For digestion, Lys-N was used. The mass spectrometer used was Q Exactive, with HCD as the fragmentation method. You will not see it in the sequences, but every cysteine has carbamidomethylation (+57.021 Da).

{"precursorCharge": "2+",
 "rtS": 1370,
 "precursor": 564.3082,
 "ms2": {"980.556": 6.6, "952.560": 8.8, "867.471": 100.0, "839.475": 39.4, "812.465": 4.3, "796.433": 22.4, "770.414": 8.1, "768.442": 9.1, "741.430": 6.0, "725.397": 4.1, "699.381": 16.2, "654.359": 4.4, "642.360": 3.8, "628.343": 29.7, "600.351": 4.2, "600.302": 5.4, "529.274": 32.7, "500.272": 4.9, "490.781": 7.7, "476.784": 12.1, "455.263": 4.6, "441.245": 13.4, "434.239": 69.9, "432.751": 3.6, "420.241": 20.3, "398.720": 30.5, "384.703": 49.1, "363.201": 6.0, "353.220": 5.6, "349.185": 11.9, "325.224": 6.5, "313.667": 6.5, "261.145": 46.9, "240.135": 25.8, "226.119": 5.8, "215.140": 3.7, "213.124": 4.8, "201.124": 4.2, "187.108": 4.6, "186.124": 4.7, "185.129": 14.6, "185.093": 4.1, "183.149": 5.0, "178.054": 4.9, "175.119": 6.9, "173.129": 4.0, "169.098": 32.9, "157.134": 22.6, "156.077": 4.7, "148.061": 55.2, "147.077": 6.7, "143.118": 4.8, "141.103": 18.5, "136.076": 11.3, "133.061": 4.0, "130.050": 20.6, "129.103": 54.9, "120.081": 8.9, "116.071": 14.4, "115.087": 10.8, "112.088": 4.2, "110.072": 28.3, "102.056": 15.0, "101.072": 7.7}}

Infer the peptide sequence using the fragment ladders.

The precursor has m/z 564.3082 and charge 2+, which gives a neutral mass of 1126.602 Da.

y-ion ladder, read starting at the C-terminus, from H2O plus a proton (19.018):
y1 148.061: +129.043 = E
y2 261.145: +113.084 = L/I
y? 500.272: +239.127 = an unassigned stretch
Mass difference, last y ion to MH+: 627.34 = an unassigned stretch

The b ladder begins at 1.007 (a proton) and is read from the N-terminus:
b? 529.274: +528.267 = an unassigned stretch
b? 628.343: +99.069 = V
b? 725.397: +97.054 = P
b? 796.433: +71.036 = A
b? 867.471: +71.038 = A
b? 980.556: +113.085 = L/I
Taking water and the last b ion from MH+ leaves 129.04 = E

Together the steps give <gap 528.267>VPAALE, with each open stretch written as its mass. Mass does not tell L from I, so L stands for either.

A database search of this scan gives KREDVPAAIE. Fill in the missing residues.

Gap 528.267 -> KRED (528.266)
Calculated mass 1126.598 Da; observed 1126.602 Da.

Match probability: 0.99
Peak identities:
- imm E, 102.06
- imm R-NH3, 112.09
- y1-H2O, 130.05
- internal PA-CO, 141.10
- y1, 148.06
- internal AI-CO, 157.13
- internal PA, 169.10
- internal AI, 185.13
- internal PAA, 240.14
- y2, 261.15
- internal PAAI, 353.22
- b6++, 363.20
- b7++, 398.72
- b8++, 434.24
- b9++, 490.78
- y5, 500.27
- b4, 529.27
- a5, 600.35
- b5, 628.34
- b6, 725.40
- a7, 768.44
- b7, 796.43
- a8, 839.48
- b8, 867.47
- a9, 952.56
- b9, 980.56